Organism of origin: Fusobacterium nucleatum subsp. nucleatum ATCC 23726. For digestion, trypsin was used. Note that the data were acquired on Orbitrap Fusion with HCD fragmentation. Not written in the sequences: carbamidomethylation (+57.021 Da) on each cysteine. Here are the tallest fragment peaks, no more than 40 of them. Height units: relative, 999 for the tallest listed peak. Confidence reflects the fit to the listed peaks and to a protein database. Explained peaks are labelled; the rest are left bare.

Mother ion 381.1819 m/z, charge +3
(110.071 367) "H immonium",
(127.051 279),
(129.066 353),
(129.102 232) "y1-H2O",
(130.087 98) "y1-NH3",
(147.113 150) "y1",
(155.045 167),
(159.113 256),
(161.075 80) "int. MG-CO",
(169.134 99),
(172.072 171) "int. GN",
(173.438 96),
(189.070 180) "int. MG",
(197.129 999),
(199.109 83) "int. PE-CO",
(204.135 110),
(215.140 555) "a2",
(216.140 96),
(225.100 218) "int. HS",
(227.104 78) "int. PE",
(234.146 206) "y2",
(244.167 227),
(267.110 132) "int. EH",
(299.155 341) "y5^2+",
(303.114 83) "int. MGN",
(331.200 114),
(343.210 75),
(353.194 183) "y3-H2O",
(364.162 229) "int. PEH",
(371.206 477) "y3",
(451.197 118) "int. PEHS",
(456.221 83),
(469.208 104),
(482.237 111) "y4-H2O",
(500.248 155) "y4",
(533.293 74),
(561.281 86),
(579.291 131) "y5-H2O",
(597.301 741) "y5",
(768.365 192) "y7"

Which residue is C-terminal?
That is lysine (K).

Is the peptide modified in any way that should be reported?
Nope.

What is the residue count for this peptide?
The peptide is 10 residues long.

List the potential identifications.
{"EIMGNPEHSK": "high, 99%"}

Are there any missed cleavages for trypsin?
No.

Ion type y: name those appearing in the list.
y1, y2, y3, y4, y5 and y7.

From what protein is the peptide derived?
Acetate kinase (ackA, Q8RED7), residues 194 to 203.

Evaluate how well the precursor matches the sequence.
Calc. m/z 381.1817, error +0.4 ppm.